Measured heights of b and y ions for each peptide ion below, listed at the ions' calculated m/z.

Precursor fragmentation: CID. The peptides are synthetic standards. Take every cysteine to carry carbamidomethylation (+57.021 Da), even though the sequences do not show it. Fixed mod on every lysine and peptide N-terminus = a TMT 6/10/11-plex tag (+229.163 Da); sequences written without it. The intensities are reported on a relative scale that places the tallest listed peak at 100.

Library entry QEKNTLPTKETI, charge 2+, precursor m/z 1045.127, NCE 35
358.229	4	b1
459.279	1	y6^2+
487.271	7	b2
515.821	1	y7^2+
586.856	3	b6^2+
635.382	2	b7^2+
685.906	8	b8^2+
719.450	11	y4
801.995	23	y10^2+
820.498	5	y5
844.529	13	b3
864.535	32	b9^2+
866.516	11	y11^2+
917.551	100	y6
929.056	57	b10^2+
958.572	24	b4
979.580	46	b11^2+
1030.635	11	y7
1059.620	17	b5
1131.682	7	y8
1172.704	61	b6
1245.725	10	y9
1370.804	4	b8
1602.983	7	y10
1732.026	6	y11

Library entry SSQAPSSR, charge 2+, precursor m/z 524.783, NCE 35
175.119	18	y1
262.151	6	y2
317.202	16	b1
323.169	2	y6^2+
349.183	2	y3
366.685	2	y7^2+
404.234	13	b2
446.236	26	y4
517.273	21	y5
532.293	27	b3
603.330	100	b4
645.331	9	y6
700.383	9	b5
732.363	23	y7
787.415	17	b6
874.447	24	b7

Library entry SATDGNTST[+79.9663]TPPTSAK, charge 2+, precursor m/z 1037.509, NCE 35
317.202	3	b1
376.276	9	y1
388.239	2	b2
447.313	4	y2
489.287	2	b3
534.345	5	y3
556.284	3	y8^2+
599.800	2	y9^2+
604.314	54	b4
635.393	2	y4
661.335	6	b5
707.345	3	y11^2+
732.445	4	y5
775.378	8	b6
793.369	4	y13^2+
829.498	100	y6
876.426	12	b7
879.411	4	y15^2+
930.546	58	y7
963.458	9	b8
1111.560	5	y8
1245.520	8	b10
1299.640	2	y10
1342.573	1	b11
1413.682	2	y11
1470.704	19	y12
1757.816	1	y15

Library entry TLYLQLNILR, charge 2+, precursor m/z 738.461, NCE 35
288.203	9	y2
331.218	38	b1
401.287	9	y3
435.282	2	y7^2+
444.302	51	b2
515.330	19	y4
516.814	5	y8^2+
573.356	6	y9^2+
607.365	100	b3
628.414	29	y5
720.449	81	b4
756.473	30	y6
848.508	96	b5
869.557	69	y7
961.592	40	b6
1032.620	97	y8
1075.635	65	b7
1145.704	77	y9
1188.719	36	b8
1301.803	35	b9

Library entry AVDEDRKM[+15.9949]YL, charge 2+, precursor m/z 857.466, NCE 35
301.207	4	b1
400.276	5	b2
478.283	8	y5^2+
515.303	51	b3
535.797	3	y6^2+
600.318	24	y7^2+
636.869	10	b7^2+
644.345	16	b4
657.832	3	y8^2+
707.366	2	y9^2+
710.387	18	b8^2+
759.372	100	b5
791.919	21	b9^2+
799.459	6	y4
915.473	6	b6
955.560	45	y5
1070.587	9	y6
1199.629	20	y7
1314.656	3	y8
1413.724	2	y9

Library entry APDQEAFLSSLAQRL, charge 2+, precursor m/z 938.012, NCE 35
288.203	1	y2
301.207	23	b1
398.260	2	b2
416.262	4	y3
444.269	3	y8^2+
487.299	9	y4
513.287	84	b3
553.322	1	y10^2+
600.383	7	y5
617.843	1	y11^2+
641.346	10	b4
687.415	20	y6
739.386	3	y13^2+
770.388	32	b5
774.447	31	y7
787.912	8	y14^2+
841.425	32	b6
872.465	71	b14^2+
887.531	35	y8
988.494	27	b7
1034.599	23	y9
1101.578	21	b8
1105.636	45	y10
1188.610	9	b9
1234.679	14	y11
1275.642	6	b10
1362.738	100	y12
1388.726	8	b11
1459.763	10	b12
1477.765	5	y13
1574.817	94	y14
1587.822	4	b13

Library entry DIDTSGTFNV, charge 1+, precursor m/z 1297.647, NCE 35
458.281	11	b2
573.308	98	b3
674.356	21	b4
725.346	3	y7
761.388	26	b5
818.409	25	b6
919.457	48	b7
953.457	2	y9
1066.525	59	b8
1180.568	100	b9

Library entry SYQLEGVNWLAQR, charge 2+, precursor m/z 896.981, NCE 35
303.178	2	y2
317.202	16	b1
374.215	8	y3
480.266	19	b2
487.299	10	y4
608.324	62	b3
673.378	16	y5
721.408	40	b4
787.421	32	y6
850.451	87	b5
886.489	5	y7
907.472	23	b6
943.511	100	y8
1006.541	37	b7
1072.553	56	y9
1120.584	40	b8
1185.637	47	y10
1306.663	23	b9
1313.696	27	y11
1419.747	21	b10
1476.759	26	y12
1490.784	15	b11
1618.843	17	b12

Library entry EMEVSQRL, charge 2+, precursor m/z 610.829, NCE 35
252.150	3	y4^2+
288.203	3	y2
359.213	36	b1
416.262	5	y3
490.253	25	b2
503.294	14	y4
545.282	44	b7^2+
619.296	100	b3
718.364	73	b4
731.405	15	y6
805.396	34	b5
862.445	37	y7
933.455	23	b6